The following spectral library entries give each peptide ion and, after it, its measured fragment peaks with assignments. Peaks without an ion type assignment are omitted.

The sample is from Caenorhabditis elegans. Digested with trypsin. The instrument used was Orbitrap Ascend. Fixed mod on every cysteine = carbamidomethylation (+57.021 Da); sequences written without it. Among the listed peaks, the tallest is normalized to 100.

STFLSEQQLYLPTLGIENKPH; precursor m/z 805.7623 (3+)
120.081 | 53 F immonium
136.076 | 14 Y immonium
189.087 | 11 b2
253.130 | 12 y2
318.145 | 59 b3-H2O
336.155 | 25 b3
449.240 | 11 b4
553.304 | 35 y10++
609.846 | 10 y11++
624.310 | 17 y5
691.378 | 14 y12++
743.063 | 12 y19+++
747.920 | 11 y13++
794.417 | 40 y7
811.951 | 11 y14++
867.472 | 11 y15-NH3++
875.978 | 14 y15++
940.502 | 17 y16++
975.509 | 11 y17-NH3++
984.015 | 71 y17++
1040.558 | 26 y18++
1105.600 | 100 y10
1114.094 | 10 y19++
1218.687 | 23 y11
1381.750 | 19 y12
Probability correct: 90%